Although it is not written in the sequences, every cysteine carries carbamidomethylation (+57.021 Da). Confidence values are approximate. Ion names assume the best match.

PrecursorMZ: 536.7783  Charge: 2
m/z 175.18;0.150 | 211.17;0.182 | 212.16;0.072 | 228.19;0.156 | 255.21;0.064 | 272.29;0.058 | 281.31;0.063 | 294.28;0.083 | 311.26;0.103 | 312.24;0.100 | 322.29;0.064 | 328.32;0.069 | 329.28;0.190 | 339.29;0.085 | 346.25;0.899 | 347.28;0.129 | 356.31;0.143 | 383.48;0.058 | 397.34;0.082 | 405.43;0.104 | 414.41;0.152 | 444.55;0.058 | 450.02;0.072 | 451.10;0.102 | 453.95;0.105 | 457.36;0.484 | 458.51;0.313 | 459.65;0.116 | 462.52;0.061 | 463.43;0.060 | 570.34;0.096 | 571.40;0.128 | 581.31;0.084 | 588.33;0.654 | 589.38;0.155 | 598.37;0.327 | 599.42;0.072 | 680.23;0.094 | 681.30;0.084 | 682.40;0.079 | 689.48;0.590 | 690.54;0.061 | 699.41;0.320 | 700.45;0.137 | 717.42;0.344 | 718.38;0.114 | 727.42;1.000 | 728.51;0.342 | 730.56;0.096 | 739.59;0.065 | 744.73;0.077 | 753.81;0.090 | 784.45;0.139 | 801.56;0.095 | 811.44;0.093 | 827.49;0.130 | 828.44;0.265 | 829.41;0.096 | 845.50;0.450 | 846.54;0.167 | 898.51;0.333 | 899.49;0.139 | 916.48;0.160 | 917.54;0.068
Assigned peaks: 175.18 is y1 +R | 346.25 is y3 +GN | 588.33 is y5 +LE | 717.42 is y6 +E | 845.50 is y7 +Q | 228.19 is b2 +AR | 356.31 is b3 +Q | 598.37 is b5 +EL | 727.42 is b6 +E | 784.45 is b7 +G | 898.51 is b8 +N | 272.29 is y2-NH3 | 827.49 is y7-H2O | 828.44 is y7-NH3 | 211.17 is b2-NH3 | 339.29 is b3-NH3 | 581.31 is b5-NH3 | 589.38 is y5 13C | 599.42 is b5 13C | 718.38 is y6 13C | 728.51 is b6 13C | 829.41 is y7-NH3 13C | 846.54 is y7 13C | 899.49 is b8 13C
Potential peptides: {"ARQELEGNR": 0.99}
Modifications: none; Chemical formula: C42H73N17O16; Calculated monoisotopic mass: 1071.5421 Da; Precursor error: -0.1 ppm; Intensity explained: 56%; Bonds covered: 7 of 8; Precursor neutral mass: 1071.542 Da

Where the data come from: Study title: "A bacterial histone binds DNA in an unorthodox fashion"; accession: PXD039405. Recorded for this sample: organism: Bdellovibrio bacteriovorus; material: cells; extract: sucrose gradient top fraction (soluble cytosolic proteins); method: LTQ Orbitrap Velos, CID, 120 min stepped gradient. Protease: trypsin. Peptide fragmentation: CID. Fragment tolerance: 0.5 m/z.